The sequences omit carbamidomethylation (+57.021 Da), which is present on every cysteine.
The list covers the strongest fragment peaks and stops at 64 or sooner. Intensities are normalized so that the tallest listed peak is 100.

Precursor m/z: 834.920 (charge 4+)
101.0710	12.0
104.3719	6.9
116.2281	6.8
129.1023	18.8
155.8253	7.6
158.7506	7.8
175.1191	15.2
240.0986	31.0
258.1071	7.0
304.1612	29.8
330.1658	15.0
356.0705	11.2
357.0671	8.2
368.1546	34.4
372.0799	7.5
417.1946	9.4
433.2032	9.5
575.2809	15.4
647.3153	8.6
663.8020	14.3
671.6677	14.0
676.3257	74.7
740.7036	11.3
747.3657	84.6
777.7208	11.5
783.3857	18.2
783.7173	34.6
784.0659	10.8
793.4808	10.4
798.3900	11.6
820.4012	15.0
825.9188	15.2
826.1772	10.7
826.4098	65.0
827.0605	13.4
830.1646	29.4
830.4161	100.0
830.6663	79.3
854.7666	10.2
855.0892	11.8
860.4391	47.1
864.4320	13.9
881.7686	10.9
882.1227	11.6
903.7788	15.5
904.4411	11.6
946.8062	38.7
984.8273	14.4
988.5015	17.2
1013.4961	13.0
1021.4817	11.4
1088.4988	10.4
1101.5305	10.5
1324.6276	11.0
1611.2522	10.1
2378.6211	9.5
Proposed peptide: EQQLKEVAEKQEATRQDHAQQLATAAEER with an M+1 precursor (more likely than not)
Measured neutral mass: 3335.651 Da (M+1 peak)
Explained peaks: immonium Q at 101.07; y1 at 175.12; b2-H2O at 240.10; b2 at 258.11; y2 at 304.16; b3-H2O at 368.15; y3 at 433.20; y5 at 575.28; y6 at 676.33; b19^3+ at 740.70; y7 at 747.37; b20^3+ at 783.39; b20^3+ iso1 at 783.72; b14-NH3^2+ at 798.39; parent-H2O^4+ at 830.16; parent-NH3^4+ at 830.42; parent-NH3^4+ iso1 at 830.67; y8 at 860.44; y24^3+ at 903.78; y16-NH3^2+ at 904.44; y9 at 988.50; b19-H2O^2+ at 1101.53

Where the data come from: Sampled organism(s): Homo sapiens. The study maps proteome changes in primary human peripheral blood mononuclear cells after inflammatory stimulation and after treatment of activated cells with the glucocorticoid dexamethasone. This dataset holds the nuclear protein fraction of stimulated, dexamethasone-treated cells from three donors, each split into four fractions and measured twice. The sample: material: peripheral blood mononuclear cells; treatment: inflammatory stimulation plus dexamethasone; extract: nuclear proteins; method: Q Exactive LC-MS/MS. Digestion enzyme: trypsin. Ions fragmented via HCD.